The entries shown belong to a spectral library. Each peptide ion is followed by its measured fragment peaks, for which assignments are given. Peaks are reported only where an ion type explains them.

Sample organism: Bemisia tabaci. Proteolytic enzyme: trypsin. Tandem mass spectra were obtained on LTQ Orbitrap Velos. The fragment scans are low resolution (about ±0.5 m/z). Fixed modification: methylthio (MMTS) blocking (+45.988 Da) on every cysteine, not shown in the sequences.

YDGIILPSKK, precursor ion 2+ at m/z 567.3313
251.09 3 a2
279.24 8 b2
336.38 18 b3
428.61 51 y8++
449.31 17 b4
450.31 4 b4 M+1
459.38 44 y4
460.39 7 y4 M+1
534.27 7 a5
544.26 5 b5-H2O
554.33 6 y5-H2O
558.46 41 p-H2O++
572.32 12 y5
573.37 4 y5 M+1
647.31 5 a6
675.34 9 b6
685.43 100 y6
686.43 29 y6 M+1
798.49 5 y7
855.45 23 y8
856.49 7 y8 M+1
Confidence: 99%

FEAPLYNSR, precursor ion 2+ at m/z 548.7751
249.19 17 a2
277.18 41 b2
375.57 14 y6++
411.00 44 y7++
558.23 2 b5
652.30 3 y5
721.34 3 b6
749.37 100 y6
750.35 24 y6 M+1
820.39 58 y7
821.37 17 y7 M+1
Confidence: 99%